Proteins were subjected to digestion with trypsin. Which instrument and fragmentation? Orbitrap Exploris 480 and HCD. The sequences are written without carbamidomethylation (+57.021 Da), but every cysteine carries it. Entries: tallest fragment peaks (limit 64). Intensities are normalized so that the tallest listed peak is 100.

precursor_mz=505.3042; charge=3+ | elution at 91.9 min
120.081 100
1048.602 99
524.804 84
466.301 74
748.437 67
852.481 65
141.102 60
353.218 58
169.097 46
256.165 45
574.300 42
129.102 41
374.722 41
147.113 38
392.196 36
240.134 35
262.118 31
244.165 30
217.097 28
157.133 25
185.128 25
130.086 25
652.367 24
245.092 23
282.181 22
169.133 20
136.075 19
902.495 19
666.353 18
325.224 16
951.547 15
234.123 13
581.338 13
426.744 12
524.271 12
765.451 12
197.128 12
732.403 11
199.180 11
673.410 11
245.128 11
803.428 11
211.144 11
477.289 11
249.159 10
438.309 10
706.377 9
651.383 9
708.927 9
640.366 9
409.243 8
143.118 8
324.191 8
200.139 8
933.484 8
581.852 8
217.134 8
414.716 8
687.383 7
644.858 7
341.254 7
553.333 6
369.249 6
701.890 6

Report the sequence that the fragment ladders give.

Precursor m/z 505.3042, charge 3+, neutral mass 1512.891 Da.

The y-ion series, read from the C-terminus, with a start of 19.018 (water plus a proton):
y1 147.113: +128.095 = K
y3 409.243: +262.130 = possibly V + Y
y4 524.271: +115.028 = D
y5 652.367: +128.096 = K
y6 765.451: +113.084 = L/I
y7 852.481: +87.030 = S
y8 951.547: +99.066 = V
y9 1048.602: +97.055 = P
MH+ exceeds the last y ion by 465.30, corresponding to an open gap

b series, N-terminal end first, starting from the mass of a proton (1.007):
b2 169.097: +168.090 = possibly A + P
b3 240.134: +71.037 = A
b4 353.218: +113.084 = L/I
b5 466.301: +113.083 = L/I

Together the steps give (168.090 Da)ALLPVSLKD(262.130 Da)K, with each open stretch written as its mass. L stands for leucine or isoleucine, which have the same mass.

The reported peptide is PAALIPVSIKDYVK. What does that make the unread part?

PA weighs 168.090, for the gap of 168.090.
YV weighs 262.132, for the gap of 262.130.
Peptide mass: 1512.892 Da (calculated).

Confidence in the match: 0.99
Identified fragments:
* 129.102 = y1-18
* 130.086 = y1-17
* 136.075 = imm(Y)
* 141.102 = a2
* 147.113 = y1
* 157.133 = int. AL-28
* 169.097 = b2
* 169.133 = int. PV-28
* 185.128 = int. AL
* 197.128 = int. PV
* 211.144 = int. IP
* 240.134 = b3
* 256.165 = int. AAL
* 325.224 = a4
* 353.218 = b4
* 369.249 = int. AALI
* 409.243 = y3
* 426.744 = y7^2+
* 438.309 = a5
* 466.301 = b5
* 524.271 = y4
* 524.804 = y9^2+
* 553.333 = b11^2+
* 640.366 = int. PVSIKD
* 652.367 = y5
* 673.410 = y12^2+
* 708.927 = y13^2+
* 765.451 = y6
* 852.481 = y7
* 951.547 = y8
* 1048.602 = y9